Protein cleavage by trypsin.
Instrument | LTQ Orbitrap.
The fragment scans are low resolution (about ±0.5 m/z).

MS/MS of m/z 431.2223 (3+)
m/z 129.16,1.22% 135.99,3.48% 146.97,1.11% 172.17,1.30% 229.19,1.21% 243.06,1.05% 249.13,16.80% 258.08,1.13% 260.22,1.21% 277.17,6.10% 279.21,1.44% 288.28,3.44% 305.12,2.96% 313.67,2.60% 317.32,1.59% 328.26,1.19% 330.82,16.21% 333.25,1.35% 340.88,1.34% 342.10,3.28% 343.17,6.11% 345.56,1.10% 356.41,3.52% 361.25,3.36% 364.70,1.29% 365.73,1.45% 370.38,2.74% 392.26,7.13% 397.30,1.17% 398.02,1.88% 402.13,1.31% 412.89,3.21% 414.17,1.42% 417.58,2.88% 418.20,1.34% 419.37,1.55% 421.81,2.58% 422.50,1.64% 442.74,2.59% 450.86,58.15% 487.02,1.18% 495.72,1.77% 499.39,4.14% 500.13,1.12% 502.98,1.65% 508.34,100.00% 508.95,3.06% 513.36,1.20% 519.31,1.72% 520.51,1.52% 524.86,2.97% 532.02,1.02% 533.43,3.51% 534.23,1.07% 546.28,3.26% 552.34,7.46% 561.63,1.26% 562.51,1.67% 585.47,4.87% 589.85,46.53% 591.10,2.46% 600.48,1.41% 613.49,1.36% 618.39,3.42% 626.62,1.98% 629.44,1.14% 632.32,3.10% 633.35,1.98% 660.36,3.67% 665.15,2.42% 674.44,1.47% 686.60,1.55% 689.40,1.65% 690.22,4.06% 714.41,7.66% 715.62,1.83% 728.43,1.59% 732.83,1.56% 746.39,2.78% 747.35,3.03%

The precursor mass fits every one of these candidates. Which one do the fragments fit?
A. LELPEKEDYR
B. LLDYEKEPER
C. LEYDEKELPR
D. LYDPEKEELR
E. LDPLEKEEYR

Choose D, LYDPEKEELR.

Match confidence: 0.99
Ion assignments:
m/z 249.13: a2
m/z 277.17: b2
m/z 288.28: y2
m/z 392.26: b3
m/z 450.86: y7^2+
m/z 508.34: y8^2+
m/z 546.28: y4
m/z 589.85: y9^2+
m/z 618.39: b5
m/z 746.39: b6